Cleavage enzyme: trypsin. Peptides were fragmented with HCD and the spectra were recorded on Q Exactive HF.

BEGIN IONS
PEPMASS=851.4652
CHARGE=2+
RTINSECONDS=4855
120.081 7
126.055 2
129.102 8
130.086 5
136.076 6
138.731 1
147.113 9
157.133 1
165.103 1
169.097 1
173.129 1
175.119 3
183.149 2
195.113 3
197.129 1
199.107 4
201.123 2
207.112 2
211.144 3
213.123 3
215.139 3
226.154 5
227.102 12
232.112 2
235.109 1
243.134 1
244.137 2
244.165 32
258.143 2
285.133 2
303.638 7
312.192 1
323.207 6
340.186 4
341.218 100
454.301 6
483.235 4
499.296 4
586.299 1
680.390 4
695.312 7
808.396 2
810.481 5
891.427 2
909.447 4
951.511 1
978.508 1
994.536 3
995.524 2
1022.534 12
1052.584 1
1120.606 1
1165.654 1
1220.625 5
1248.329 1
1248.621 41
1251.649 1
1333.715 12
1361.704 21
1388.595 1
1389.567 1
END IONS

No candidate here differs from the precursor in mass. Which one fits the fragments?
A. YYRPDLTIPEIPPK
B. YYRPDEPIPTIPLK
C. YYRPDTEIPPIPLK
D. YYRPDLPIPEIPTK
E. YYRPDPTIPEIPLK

A = YYRPDLTIPEIPPK.

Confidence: almost certain
Peaks accounted for: y1-H2O (129.10); y1-NH3 (130.09); imm. Y (136.08); y1 (147.11); int(IP-CO) (183.15); int(PP) (195.11); int(LT-H2O) (197.13); int(PE-CO) (199.11); int(IP) (211.14); int(LT) (215.14); y2-H2O (226.15); int(PE) (227.10); int(EI) (243.13); y2 (244.17); int(TIP) (312.19); y3-H2O (323.21); int(IPE) (340.19); y3 (341.22); y4 (454.30); b3 (483.24); y6 (680.39); b5 (695.31); b6 (808.40); b7-H2O (891.43); b7 (909.45); a8 (994.54); b8 (1022.53); a10 (1220.63); b10 (1248.62); a11 (1333.72); b11 (1361.70)